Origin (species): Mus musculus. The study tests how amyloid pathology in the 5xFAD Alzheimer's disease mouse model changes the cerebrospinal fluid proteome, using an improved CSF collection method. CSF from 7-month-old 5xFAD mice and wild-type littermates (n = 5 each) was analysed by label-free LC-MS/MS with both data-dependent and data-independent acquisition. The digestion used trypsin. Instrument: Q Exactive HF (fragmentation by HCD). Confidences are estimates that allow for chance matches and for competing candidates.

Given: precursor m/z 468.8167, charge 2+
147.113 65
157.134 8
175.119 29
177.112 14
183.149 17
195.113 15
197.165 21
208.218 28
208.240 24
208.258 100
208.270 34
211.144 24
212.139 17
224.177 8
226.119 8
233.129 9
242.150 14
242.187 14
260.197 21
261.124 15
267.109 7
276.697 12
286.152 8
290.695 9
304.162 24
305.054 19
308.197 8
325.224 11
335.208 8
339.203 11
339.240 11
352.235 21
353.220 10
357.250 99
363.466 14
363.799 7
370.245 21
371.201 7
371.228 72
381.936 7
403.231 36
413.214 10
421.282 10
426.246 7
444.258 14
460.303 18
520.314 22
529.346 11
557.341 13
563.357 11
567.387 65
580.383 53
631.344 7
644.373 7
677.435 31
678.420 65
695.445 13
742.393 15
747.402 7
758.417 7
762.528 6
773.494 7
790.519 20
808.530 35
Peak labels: 147.113 y1 | 260.197 y2 | 357.250 y3 | 567.387 y5 | 695.445 y6 | 808.530 y7 | 242.187 b2 | 370.245 b3 | 580.383 b5 | 290.695 b5^2+ | 677.435 b6 | 790.519 b7 | 339.240 y3-H2O | 678.420 y6-NH3 | 224.177 b2-H2O | 352.235 b3-H2O | 353.220 b3-NH3 | 563.357 b5-NH3 | 773.494 b7-NH3 | 762.528 a7 | 460.303 precursor-NH3^2+ | 183.149 internal PL-CO | 211.144 internal PL | 226.119 internal QP | 242.150 internal IQ | 308.197 internal PLP | 339.203 internal IQP | 421.282 internal PLPL
Likeliest peptide: KIQPLPLK (0.99)
Bond coverage: 6 of 7
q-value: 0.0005
Neutral mass: 935.619 Da